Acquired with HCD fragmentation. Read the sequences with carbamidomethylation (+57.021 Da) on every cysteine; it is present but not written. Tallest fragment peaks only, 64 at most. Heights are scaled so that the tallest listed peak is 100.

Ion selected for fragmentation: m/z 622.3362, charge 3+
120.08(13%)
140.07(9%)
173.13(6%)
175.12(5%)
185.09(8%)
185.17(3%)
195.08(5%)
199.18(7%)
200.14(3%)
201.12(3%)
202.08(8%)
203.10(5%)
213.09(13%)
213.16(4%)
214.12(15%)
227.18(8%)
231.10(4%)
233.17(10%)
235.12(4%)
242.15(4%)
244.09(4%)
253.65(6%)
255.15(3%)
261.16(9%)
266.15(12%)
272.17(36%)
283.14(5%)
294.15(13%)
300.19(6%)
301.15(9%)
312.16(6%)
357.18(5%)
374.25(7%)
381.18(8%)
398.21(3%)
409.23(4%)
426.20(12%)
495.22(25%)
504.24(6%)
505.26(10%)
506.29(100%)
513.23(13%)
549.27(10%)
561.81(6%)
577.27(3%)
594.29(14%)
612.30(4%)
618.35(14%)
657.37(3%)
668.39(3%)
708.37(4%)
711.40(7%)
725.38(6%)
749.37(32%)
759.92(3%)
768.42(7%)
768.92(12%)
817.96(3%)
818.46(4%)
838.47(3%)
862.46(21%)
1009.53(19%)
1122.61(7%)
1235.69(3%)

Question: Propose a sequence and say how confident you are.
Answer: ETVNSVLLFLQDPHPR
Reliability: 99%
Other candidates: none found

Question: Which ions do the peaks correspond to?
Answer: immonium F at 120.08, TV-CO internal at 173.13, y1 at 175.12, VL-CO internal at 185.17, LL-CO internal at 199.18, TV internal at 201.12, NS internal at 202.08, a2 at 203.10, b2-H2O at 213.09, VL internal at 213.16, VN internal at 214.12, LL internal at 227.18, b2 at 231.10, LF-CO internal at 233.17, PH internal at 235.12, LQ internal at 242.15, QD internal at 244.09, y4^2+ at 253.65, y2-NH3 at 255.15, LF internal at 261.16, y2 at 272.17, VNS-H2O internal at 283.14, SVL internal at 300.19, VNS internal at 301.15, b3-H2O at 312.16, LQD internal at 357.18, LLF internal at 374.25, y3 at 409.23, b4-H2O at 426.20, FLQD internal at 504.24, y8^2+ at 505.26, y4 at 506.29, b5-H2O at 513.23, y9^2+ at 561.81, b6-H2O at 612.30, y10^2+ at 618.35, y12^2+ at 711.40, b7-H2O at 725.38, y6 at 749.37, y13-NH3^2+ at 759.92, y13^2+ at 768.42, y13^2+ iso1 at 768.92, y14^2+ at 817.96, y14^2+ iso1 at 818.46, b8-H2O at 838.47, y7 at 862.46, y8 at 1009.53, y9 at 1122.61, y10 at 1235.69

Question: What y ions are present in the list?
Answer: y1, y2, y3, y4, y6, y7, y8, y9, y10, y12, y13 and y14.

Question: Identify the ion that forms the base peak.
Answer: The signal at m/z 506.29 is annotated y4: the last 4 residues (PHPR), charge 1+.